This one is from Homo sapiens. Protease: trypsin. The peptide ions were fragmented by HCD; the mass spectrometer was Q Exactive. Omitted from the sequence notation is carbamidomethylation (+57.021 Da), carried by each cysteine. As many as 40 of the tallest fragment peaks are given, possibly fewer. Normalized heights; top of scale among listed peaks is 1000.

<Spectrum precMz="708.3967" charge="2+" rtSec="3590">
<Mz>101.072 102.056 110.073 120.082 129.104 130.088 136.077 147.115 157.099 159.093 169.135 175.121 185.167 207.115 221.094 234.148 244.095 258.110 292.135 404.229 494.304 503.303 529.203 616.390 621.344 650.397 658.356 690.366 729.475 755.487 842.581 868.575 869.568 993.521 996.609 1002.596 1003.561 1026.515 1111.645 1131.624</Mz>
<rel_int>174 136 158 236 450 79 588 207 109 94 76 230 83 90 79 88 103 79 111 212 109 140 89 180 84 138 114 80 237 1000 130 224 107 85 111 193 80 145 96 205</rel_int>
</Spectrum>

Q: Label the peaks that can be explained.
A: 175.12 y1, 404.23 y3, 503.30 y4, 616.39 y5, 729.48 y6, 1002.60 y8, 1131.62 y9, 157.10 b2, 621.34 y10-H2O++, 129.10 a2, 101.07 Imm-Q, 102.06 Imm-E

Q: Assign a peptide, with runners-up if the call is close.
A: GVQECILLVTQR (confidence 99%)